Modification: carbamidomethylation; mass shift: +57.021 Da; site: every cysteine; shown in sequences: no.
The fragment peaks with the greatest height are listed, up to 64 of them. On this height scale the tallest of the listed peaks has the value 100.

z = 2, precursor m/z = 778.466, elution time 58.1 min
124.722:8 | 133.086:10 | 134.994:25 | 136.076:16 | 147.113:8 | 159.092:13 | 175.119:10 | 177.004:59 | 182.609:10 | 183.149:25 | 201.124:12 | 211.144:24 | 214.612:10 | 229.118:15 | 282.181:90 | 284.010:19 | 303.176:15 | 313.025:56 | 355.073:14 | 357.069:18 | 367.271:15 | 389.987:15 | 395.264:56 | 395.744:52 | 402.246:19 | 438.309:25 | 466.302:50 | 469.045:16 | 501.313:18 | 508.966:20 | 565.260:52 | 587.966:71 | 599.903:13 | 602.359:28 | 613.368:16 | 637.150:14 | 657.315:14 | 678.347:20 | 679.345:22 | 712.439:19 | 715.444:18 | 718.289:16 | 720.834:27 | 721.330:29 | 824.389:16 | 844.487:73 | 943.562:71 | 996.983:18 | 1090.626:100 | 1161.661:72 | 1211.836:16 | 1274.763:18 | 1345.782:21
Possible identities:
1. PLALAFVELTVVQR 0.99
Molecular formula: C73H122N18O19 | Monoisotopic mass: 1554.9134 Da | Explained intensity: 53% | Observed mass: 1554.917 Da | Residues the ladder does not order: P1-L2
Labelled peaks: 175.119 [y1] | 183.149 [a2] | 201.124 [internal TV] | 211.144 [b2] | 229.118 [internal VE] | 282.181 [b3] | 303.176 [y2] | 367.271 [a4] | 395.264 [b4] | 402.246 [y3] | 438.309 [a5] | 466.302 [b5] | 501.313 [y4] | 602.359 [y5] | 613.368 [b6] | 712.439 [b7] | 715.444 [y6] | 844.487 [y7] | 943.562 [y8] | 1090.626 [y9] | 1161.661 [y10] | 1345.782 [y12]

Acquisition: Source organism: Homo sapiens. Proteins were digested with trypsin. Peptide fragmentation: HCD.